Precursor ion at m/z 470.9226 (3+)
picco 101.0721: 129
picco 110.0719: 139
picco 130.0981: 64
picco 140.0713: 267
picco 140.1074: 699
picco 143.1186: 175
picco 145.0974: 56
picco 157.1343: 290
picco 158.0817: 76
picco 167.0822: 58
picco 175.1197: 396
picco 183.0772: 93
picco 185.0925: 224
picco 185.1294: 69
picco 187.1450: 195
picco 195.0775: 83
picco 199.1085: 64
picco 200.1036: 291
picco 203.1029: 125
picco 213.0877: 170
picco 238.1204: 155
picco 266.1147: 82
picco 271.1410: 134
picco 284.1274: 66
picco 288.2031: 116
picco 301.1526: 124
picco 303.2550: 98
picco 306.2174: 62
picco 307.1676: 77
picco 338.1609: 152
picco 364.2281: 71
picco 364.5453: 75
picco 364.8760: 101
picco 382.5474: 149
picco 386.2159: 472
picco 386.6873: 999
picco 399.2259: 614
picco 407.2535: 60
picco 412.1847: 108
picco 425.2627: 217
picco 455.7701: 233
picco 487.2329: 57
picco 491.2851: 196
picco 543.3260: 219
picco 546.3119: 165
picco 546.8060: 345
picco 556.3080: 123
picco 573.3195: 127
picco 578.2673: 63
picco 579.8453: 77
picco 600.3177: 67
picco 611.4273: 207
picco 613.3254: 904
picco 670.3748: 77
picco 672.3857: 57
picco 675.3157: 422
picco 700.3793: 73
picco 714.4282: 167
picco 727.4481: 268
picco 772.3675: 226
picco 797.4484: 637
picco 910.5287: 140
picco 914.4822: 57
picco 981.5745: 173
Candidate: ETAQAIK(+56.03)GMHIR
Posterior probability: 90%
Formula: C60H103N19O18S
Theoretical neutral mass: 1409.7449 Da
Error: +0.7 ppm
Matched intensity: 41%
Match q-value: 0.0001
Neutral mass: 1409.746 Da
Order not shown by the fragments: E1-Q4
Fragment annotation:
picco 101.0721: 129 = imm(Q)
picco 110.0719: 139 = imm(H)
picco 130.0981: 64 = ?
picco 140.0713: 267 = ?
picco 140.1074: 699 = ?
picco 143.1186: 175 = ?
picco 145.0974: 56 = ?
picco 157.1343: 290 = ?
picco 158.0817: 76 = ?
picco 167.0822: 58 = ?
picco 175.1197: 396 = y_1
picco 183.0772: 93 = ?
picco 185.0925: 224 = ?
picco 185.1294: 69 = ?
picco 187.1450: 195 = ?
picco 195.0775: 83 = ?
picco 199.1085: 64 = ?
picco 200.1036: 291 = ?
picco 203.1029: 125 = a_2
picco 213.0877: 170 = b_2-H2O
picco 238.1204: 155 = ?
picco 266.1147: 82 = ?
picco 271.1410: 134 = int AQA
picco 284.1274: 66 = b_3-H2O
picco 288.2031: 116 = y_2
picco 301.1526: 124 = int TAQ
picco 303.2550: 98 = ?
picco 306.2174: 62 = ?
picco 307.1676: 77 = y_5++
picco 338.1609: 152 = ?
picco 364.2281: 71 = ?
picco 364.5453: 75 = ?
picco 364.8760: 101 = ?
picco 382.5474: 149 = ?
picco 386.2159: 472 = ?
picco 386.6873: 999 = ?
picco 399.2259: 614 = y_6++
picco 407.2535: 60 = y_3-H2O
picco 412.1847: 108 = b_4-H2O
picco 425.2627: 217 = y_3
picco 455.7701: 233 = y_7++
picco 487.2329: 57 = ?
picco 491.2851: 196 = y_8++
picco 543.3260: 219 = ?
picco 546.3119: 165 = ?
picco 546.8060: 345 = y_9-NH3++
picco 556.3080: 123 = y_4
picco 573.3195: 127 = ?
picco 578.2673: 63 = ?
picco 579.8453: 77 = ?
picco 600.3177: 67 = ?
picco 611.4273: 207 = ?
picco 613.3254: 904 = y_5
picco 670.3748: 77 = ?
picco 672.3857: 57 = ?
picco 675.3157: 422 = ?
picco 700.3793: 73 = ?
picco 714.4282: 167 = ?
picco 727.4481: 268 = ?
picco 772.3675: 226 = ?
picco 797.4484: 637 = y_6
picco 910.5287: 140 = y_7
picco 914.4822: 57 = ?
picco 981.5745: 173 = y_8

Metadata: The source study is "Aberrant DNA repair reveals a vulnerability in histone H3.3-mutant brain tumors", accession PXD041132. Sample: Homo sapiens. The sample: strain: U2OS; material: cells (histone gel bands from total extract). Peptides were produced with trypsin as the protease. Note that the data were acquired on Q Exactive HF with HCD fragmentation.